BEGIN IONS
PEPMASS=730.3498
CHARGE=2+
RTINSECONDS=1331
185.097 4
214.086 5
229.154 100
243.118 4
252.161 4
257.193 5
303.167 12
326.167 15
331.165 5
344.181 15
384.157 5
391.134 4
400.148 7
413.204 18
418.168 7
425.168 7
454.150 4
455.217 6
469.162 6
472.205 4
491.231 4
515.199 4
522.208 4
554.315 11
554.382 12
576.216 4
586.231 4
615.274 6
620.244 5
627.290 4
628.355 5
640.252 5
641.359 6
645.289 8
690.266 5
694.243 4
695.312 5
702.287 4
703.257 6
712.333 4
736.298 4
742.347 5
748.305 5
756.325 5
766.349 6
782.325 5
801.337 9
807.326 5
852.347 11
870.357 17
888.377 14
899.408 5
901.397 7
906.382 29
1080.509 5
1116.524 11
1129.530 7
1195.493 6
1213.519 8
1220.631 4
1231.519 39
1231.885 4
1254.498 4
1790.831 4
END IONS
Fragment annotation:
229.15 y(2)
344.18 y(3)
554.32 y(5)
641.36 y(6)
1129.53 y(11)
331.17 b(4)
748.31 b(8)
906.38 b(10)
1116.52 b(12)
1231.52 b(13)
326.17 y(3)-H2O
214.09 b(3)-H2O
615.27 b(7)-H2O
801.34 b(9)-H2O
888.38 b(10)-H2O
1213.52 b(13)-H2O
303.17 a(4)
413.20 internal SPLD
Best match: SSGVSTNDASPLDPI, probable
Elemental formula: C60H98N16O26 | Theoretical neutral mass: 1458.6838 Da | Precursor error: +0.8 ppm | Matched intensity: 56% | Cleavages seen: 6 of 14 | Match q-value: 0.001 | Taxon: Homo sapiens | Measured neutral mass: 1458.685 Da | Residues the ladder does not order: S1-V4, S5-D8, P11-L12, P14-I15

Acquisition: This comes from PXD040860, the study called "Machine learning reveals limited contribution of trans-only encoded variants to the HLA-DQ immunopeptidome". The biological source of the sample is Homo sapiens. Experimental condition: run type: fraction series; strain: IHW09093; material: HLA-homozygous B lymphoblastoid cells; medium: RPMI with 15% fetal bovine serum and sodium pyruvate; extract: HLA-DQ-bound peptides (SPVL3 antibody affinity eluate); fraction: RP-HPLC fraction 21. These peptides were analyzed without prior protease digestion. Which instrument? TripleTOF 5600.